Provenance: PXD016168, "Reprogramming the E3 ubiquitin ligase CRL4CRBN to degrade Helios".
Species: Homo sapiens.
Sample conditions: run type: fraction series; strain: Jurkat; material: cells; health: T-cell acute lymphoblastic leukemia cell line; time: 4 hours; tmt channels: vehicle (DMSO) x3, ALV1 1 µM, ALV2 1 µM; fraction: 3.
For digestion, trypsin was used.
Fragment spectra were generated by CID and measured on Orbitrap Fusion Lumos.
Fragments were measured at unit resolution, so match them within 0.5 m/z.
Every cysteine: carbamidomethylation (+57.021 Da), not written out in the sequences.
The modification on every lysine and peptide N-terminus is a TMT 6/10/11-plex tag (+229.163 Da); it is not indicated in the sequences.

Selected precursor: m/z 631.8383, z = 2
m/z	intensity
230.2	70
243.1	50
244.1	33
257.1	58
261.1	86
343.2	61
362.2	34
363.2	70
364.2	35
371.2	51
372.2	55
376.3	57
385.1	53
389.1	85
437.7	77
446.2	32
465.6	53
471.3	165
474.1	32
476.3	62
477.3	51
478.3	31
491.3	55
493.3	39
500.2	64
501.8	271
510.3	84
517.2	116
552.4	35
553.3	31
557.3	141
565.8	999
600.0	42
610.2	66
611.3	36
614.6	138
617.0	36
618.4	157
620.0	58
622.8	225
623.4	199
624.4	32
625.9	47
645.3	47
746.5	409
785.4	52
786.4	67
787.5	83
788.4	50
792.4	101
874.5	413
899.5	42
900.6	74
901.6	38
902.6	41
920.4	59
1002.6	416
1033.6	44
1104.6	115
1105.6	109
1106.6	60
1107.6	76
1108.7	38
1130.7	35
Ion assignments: [(261.1, "y2 +QN"), (389.1, "y3 +Q"), (517.2, "y4 +Q"), (645.3, "y5 +Q"), (792.4, "y6 +F"), (920.4, "y7 +Q"), (343.2, "b1 +L"), (471.3, "b2 +Q"), (618.4, "b3 +F"), (746.5, "b4 +Q"), (874.5, "b5 +Q"), (1002.6, "b6 +Q"), (1130.7, "b7 +Q"), (243.1, "y2-H2O"), (371.2, "y3-H2O"), (372.2, "y3-NH3"), (500.2, "y4-NH3"), (622.8, "prec-H2O 2+")]
Sequences that fit:
  LQFQQQQN - 99%
Mods: only the fixed ones | Elemental formula: C52[13C]4H88N15[15N]O17 | Calculated monoisotopic mass: 1261.6618 Da | Mass error: +0.2 ppm | Matched intensity: 40% | Backbone bonds with an ion: 7 of 7 | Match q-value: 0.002 | Protein match: Zinc finger CCCH domain-containing protein 14 (ZC3H14, Q6PJT7) | Protein positions: 232-239 | Termini: one end was not made by the enzyme | Order taken from the database: none